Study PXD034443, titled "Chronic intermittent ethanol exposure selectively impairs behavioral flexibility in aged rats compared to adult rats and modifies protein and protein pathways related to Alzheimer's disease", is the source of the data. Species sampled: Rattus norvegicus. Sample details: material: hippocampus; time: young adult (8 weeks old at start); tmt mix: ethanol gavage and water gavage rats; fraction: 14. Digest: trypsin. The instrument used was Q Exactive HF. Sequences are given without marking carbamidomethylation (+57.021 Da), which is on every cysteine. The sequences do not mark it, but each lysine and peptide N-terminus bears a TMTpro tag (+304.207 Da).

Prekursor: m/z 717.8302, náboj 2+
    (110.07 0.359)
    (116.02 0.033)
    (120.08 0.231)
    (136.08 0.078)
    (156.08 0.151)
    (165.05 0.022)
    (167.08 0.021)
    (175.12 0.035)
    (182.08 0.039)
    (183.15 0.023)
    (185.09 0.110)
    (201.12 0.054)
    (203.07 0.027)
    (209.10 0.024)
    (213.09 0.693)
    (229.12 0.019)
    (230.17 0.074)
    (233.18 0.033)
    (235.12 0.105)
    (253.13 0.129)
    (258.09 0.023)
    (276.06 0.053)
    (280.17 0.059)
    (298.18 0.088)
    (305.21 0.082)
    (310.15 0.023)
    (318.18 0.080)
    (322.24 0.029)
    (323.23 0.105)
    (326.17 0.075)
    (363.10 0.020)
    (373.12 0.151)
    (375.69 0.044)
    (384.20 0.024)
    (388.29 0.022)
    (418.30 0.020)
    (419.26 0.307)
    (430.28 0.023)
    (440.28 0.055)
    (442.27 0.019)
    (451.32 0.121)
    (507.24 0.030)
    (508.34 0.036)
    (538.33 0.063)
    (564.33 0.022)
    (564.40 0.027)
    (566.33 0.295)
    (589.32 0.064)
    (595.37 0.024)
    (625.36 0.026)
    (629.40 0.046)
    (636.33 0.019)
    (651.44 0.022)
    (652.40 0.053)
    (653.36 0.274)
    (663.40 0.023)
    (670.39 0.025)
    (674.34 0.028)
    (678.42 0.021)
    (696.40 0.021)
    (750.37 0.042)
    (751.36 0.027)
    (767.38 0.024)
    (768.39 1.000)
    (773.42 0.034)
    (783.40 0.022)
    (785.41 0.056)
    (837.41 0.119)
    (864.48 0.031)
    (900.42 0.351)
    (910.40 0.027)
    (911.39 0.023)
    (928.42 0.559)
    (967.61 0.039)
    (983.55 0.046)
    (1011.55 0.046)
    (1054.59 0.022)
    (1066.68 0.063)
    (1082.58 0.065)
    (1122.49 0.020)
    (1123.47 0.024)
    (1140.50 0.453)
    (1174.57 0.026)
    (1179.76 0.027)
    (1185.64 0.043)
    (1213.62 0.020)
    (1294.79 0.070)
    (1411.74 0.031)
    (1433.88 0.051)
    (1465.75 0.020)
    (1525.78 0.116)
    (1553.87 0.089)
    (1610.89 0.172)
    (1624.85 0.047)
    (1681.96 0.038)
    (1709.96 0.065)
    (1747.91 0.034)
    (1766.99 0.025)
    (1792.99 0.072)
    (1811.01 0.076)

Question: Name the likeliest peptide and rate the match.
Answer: NFSDCPDIY [secure, 99%]

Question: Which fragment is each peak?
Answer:
b4+	768.39
b5+	928.42
b7+	1140.50
a5+	900.42
b1+	419.26
b2+	566.33
b3+	653.36
immonium F	120.08
internal-DCP	373.12
cleaved tag	305.21
immonium Y	136.08
internal-PDI	326.17
a2+	538.33
b4-H2O+	750.37
y1+	182.08
y4+	507.24
b4-NH3+	751.36
b5-H2O+	910.40
a3+	625.36
b7-NH3+	1123.47
b5-NH3+	911.39
b7-H2O+	1122.49
internal-SDC	363.10
b3-NH3+	636.33